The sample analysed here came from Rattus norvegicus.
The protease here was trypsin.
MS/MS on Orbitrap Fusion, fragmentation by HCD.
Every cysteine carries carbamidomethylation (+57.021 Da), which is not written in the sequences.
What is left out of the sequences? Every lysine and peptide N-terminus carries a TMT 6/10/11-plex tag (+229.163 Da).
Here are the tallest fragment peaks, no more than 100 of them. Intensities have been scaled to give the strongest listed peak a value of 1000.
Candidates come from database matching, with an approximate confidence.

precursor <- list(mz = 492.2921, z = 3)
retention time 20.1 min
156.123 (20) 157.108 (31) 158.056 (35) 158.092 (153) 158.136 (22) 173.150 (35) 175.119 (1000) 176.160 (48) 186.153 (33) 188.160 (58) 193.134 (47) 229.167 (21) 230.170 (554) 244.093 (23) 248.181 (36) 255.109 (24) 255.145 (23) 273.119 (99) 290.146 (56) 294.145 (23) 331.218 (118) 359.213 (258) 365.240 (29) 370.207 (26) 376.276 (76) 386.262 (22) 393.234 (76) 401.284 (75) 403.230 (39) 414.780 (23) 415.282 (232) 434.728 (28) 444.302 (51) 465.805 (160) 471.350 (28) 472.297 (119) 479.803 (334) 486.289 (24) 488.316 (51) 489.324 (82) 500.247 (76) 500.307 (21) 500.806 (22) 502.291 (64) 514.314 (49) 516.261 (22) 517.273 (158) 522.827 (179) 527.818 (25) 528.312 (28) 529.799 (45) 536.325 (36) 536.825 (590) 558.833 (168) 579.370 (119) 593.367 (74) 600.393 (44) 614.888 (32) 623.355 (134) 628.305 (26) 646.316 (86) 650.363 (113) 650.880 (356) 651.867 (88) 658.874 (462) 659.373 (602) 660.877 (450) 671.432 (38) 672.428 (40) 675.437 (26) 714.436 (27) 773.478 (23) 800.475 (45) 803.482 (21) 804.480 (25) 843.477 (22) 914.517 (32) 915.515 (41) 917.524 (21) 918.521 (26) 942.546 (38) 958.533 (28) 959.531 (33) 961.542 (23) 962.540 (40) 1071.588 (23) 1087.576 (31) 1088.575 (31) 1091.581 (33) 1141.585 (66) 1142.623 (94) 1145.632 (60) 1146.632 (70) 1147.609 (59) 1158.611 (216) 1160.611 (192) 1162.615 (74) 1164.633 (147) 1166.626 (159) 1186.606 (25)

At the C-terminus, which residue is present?
The residue is arginine (R).

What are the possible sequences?
ELKENLDR
Assignment confidence: firm, 99%

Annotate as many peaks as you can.
| m/z | ion |
|---|---|
| 175.119 | y1 |
| 290.146 | y2 |
| 403.230 | y3 |
| 517.273 | y4 |
| 646.316 | y5 |
| 502.291 | y6^2+ |
| 558.833 | y7^2+ |
| 359.213 | b1 |
| 472.297 | b2 |
| 415.282 | b3^2+ |
| 479.803 | b4^2+ |
| 536.825 | b5^2+ |
| 593.367 | b6^2+ |
| 650.880 | b7^2+ |
| 157.108 | y1-H2O |
| 158.092 | y1-NH3 |
| 273.119 | y2-NH3 |
| 500.247 | y4-NH3 |
| 628.305 | y5-H2O |
| 527.818 | b5-H2O^2+ |
| 528.312 | b5-NH3^2+ |
| 331.218 | a1 |
| 444.302 | a2 |
| 486.289 | precursor-H2O^3+ |
| 244.093 | EN internal |
| 471.350 | LK internal |
| 600.393 | LKE internal |
| 714.436 | LKEN internal |
| 230.170 | whole tag |